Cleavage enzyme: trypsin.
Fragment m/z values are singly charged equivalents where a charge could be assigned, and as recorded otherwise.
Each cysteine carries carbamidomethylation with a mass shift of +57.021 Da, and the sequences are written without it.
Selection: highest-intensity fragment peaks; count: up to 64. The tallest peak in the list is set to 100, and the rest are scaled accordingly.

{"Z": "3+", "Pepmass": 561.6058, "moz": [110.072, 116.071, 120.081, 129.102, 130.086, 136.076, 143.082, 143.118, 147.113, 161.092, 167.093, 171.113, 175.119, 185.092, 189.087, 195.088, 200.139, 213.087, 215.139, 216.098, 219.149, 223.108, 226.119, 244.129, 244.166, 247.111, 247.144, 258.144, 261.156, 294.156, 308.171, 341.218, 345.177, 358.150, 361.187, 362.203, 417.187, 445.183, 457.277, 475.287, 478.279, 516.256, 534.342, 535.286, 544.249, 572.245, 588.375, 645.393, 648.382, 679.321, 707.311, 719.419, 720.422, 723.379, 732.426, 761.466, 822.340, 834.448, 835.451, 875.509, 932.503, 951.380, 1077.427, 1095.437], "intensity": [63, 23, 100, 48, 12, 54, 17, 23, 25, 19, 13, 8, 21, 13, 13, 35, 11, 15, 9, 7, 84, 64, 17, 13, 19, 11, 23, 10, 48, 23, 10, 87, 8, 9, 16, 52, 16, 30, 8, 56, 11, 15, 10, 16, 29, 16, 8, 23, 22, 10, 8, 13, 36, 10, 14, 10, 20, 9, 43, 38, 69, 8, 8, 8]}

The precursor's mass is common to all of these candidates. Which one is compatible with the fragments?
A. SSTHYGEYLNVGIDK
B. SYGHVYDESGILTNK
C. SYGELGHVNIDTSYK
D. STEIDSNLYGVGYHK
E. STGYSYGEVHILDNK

Answer: B
Tally of matched b and y ions: 1 for A, 13 for B, 1 for C, 2 for D and 3 for E.

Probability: 0.99
Peak identities: y1 147.11, y2 261.16, y3 362.20, y4 475.29, y5 588.38, y6 645.39, y7 732.43, b4 445.18, b5 544.25, b6 707.31, b7 822.34, b8 951.38, b10 1095.44, y1-H2O 129.10, y1-NH3 130.09, y2-NH3 244.13, y3-NH3 345.18, y4-H2O 457.28, b10-H2O 1077.43, a2 223.11, a4 417.19, a5 516.26, a6 679.32, internal SGI 258.14, internal GHV 294.16, internal YGH 358.15, immonium H 110.07, immonium Y 136.08